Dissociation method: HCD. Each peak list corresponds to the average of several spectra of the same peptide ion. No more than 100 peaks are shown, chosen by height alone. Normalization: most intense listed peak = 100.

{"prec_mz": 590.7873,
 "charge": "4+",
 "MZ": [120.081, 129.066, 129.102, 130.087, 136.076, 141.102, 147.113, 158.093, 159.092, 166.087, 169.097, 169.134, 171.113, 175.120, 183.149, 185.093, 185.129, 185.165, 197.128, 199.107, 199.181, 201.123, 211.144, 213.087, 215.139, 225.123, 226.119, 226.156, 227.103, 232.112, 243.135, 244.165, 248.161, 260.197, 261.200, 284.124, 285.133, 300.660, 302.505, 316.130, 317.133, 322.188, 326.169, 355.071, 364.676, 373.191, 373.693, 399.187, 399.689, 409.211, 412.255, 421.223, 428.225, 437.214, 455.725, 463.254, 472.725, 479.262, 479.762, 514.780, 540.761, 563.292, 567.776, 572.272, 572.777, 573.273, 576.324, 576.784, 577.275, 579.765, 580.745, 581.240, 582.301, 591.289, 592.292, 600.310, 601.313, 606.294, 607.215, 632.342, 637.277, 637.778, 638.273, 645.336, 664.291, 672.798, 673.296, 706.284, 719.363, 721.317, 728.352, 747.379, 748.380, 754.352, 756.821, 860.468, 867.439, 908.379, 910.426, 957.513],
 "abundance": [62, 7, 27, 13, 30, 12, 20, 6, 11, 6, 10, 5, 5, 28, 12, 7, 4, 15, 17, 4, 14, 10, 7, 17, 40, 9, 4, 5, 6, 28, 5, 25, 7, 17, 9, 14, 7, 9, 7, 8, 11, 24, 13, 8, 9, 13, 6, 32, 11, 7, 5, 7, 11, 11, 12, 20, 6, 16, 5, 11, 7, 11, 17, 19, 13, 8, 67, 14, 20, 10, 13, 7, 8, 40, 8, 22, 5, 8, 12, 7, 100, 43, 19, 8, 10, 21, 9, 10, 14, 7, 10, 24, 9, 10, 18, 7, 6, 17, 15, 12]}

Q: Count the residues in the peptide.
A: 20 amino acid residues.

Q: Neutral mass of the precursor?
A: 2359.120 Da = 4 × (m/z − 1.00728).

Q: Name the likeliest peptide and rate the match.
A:
1. RDGVYHC(cam)LICDAPLFHSQTK (99%)

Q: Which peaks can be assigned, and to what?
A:
imm F	120.081
y1-H2O	129.102
y1-NH3	130.087
imm Y	136.076
y1	147.113
y2	248.161
int DAP	284.124
y5++	300.660
b6++	364.676
b4	428.225
y4	463.254
y8++	479.262
y8++ iso1	479.762
y9++	514.780
y10-H2O++	563.292
y5-H2O	582.301
y5	600.310
y5 iso1	601.313
b6	728.352
y6	747.379
y6 iso1	748.380
y7	860.468
y8	957.513

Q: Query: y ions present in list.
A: y1, y2, y4, y5, y6, y7, y8 and y9.

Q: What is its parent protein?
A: Peptide methionine sulfoxide reductase MsrB (msrB, P0A746), residues 40 to 59.

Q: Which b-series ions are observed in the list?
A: b4 and b6.